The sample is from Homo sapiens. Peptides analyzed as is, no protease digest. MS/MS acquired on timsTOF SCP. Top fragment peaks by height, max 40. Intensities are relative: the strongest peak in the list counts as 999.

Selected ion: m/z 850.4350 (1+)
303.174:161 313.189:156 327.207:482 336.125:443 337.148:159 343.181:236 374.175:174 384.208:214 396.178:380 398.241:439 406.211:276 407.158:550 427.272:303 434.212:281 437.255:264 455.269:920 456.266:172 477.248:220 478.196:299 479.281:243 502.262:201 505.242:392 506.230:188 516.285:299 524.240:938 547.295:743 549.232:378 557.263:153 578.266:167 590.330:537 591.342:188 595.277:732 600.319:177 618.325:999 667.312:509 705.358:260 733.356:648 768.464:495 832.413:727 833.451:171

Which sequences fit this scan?
ALAAAGYDV
Conf.: high
Next best: none

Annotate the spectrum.
m/z 618.325: b7
m/z 524.240: y5
m/z 455.269: b6
m/z 595.277: y6
m/z 832.413: parent-18
m/z 733.356: b8
m/z 407.158: int. AGYD
m/z 590.330: a7
m/z 327.207: b4
m/z 336.125: int. GYD
m/z 398.241: b5
m/z 396.178: y3
m/z 427.272: a6
m/z 437.255: b6-18
m/z 705.358: a8
m/z 506.230: y5-18
m/z 591.342: a7 M+1
m/z 600.319: b7-18
m/z 456.266: b6 M+1

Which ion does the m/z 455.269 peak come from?
The annotation at m/z 455.269 is b6, which stands for the first 6 residues (ALAAAG), charge 1+.

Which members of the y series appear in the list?
y3, y5 and y6.

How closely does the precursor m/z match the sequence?
Error in ppm: +5.3 (calculated m/z 850.4305).